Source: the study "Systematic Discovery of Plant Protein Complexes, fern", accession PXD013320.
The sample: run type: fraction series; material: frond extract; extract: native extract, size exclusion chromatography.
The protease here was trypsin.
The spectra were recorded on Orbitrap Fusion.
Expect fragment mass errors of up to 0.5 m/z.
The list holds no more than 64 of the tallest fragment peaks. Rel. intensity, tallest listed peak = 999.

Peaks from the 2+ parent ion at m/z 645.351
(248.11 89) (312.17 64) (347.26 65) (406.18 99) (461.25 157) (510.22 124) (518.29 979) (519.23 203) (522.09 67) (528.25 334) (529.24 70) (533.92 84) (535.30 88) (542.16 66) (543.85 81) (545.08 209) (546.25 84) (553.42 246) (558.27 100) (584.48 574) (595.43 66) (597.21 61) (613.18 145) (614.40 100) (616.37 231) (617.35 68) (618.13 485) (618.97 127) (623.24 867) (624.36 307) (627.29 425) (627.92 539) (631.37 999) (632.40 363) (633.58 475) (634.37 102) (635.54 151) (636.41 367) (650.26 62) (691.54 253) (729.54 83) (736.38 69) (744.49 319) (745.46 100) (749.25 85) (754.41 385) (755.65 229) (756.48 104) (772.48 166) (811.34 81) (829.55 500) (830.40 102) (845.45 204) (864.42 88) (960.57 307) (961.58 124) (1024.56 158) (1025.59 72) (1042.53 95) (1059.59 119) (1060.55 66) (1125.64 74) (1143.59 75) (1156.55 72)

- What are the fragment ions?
  248.11 y2 | 347.26 y3 | 461.25 y4 | 518.29 y5 | 631.37 y6 | 744.49 y7 | 845.45 y8 | 960.57 y9 | 1059.59 y10 | 546.25 b5 | 772.48 b7 | 829.55 b8 | 1042.53 b10 | 1143.59 b11 | 312.17 b3-H2O | 528.25 b5-H2O | 754.41 b7-H2O | 1024.56 b10-H2O | 1125.64 b11-H2O | 636.41 p-H2O 2+ | 519.23 y5 isotope | 632.40 y6 isotope | 745.46 y7 isotope | 830.40 b8 isotope | 961.58 y9 isotope | 1060.55 y10 isotope

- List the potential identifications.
  1. ETVDTILGNVTK 99%

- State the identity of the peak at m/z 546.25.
  That's b5 at m/z 546.25, in other words the first 5 residues (ETVDT), charge 1+.

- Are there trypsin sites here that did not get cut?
  Missed cleavages: none.

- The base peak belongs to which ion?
  m/z 631.37 is y6: the last 6 residues (LGNVTK), charge 1+.